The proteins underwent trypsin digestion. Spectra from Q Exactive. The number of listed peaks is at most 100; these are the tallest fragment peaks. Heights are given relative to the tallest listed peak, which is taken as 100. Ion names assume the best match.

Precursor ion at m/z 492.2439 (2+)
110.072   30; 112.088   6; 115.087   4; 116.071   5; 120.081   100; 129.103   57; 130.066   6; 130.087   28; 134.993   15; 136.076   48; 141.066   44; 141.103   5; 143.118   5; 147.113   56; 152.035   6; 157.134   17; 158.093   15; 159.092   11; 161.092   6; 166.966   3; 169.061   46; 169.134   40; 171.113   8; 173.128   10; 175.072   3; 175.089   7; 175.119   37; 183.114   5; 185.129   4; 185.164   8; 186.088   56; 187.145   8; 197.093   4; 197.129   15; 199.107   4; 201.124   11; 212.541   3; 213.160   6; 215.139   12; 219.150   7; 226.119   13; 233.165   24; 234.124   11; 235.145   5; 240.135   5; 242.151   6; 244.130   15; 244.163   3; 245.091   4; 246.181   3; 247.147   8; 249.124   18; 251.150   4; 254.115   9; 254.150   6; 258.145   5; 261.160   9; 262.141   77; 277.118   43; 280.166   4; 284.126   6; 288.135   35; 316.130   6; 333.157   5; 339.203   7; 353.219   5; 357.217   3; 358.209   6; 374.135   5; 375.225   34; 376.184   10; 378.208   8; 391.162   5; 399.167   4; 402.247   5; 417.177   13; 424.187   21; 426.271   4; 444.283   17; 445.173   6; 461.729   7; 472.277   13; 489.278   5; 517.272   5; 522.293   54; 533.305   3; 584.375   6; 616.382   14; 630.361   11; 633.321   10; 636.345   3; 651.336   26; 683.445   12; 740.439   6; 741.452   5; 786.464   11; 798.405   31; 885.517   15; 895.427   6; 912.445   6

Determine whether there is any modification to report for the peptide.
No reportable modification.

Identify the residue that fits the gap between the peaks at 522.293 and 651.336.
Observed difference: 129.043. Matching residue: glutamate (E). Residue mass: 129.043.

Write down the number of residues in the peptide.
Its length is 8 residues.

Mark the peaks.
147.113 [y1], 262.141 [y2], 375.225 [y3], 522.293 [y4], 651.336 [y5], 798.405 [y6], 912.445 [y7], 186.088 [b2], 333.157 [b3], 129.103 [y1-H2O], 130.087 [y1-NH3], 244.130 [y2-H2O], 357.217 [y3-H2O], 633.321 [y5-H2O], 895.427 [y7-NH3], 169.061 [b2-NH3], 316.130 [b3-NH3], 445.173 [b4-NH3], 158.093 [a2], 391.162 [int(NFE)], 424.187 [int(FEF)], 120.081 [F immonium]

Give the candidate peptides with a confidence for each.
* ANFEFIDK - 0.99

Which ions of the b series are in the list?
b2 and b3.

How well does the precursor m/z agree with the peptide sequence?
The m/z should be 492.2453 in theory, so the error is -2.8 ppm.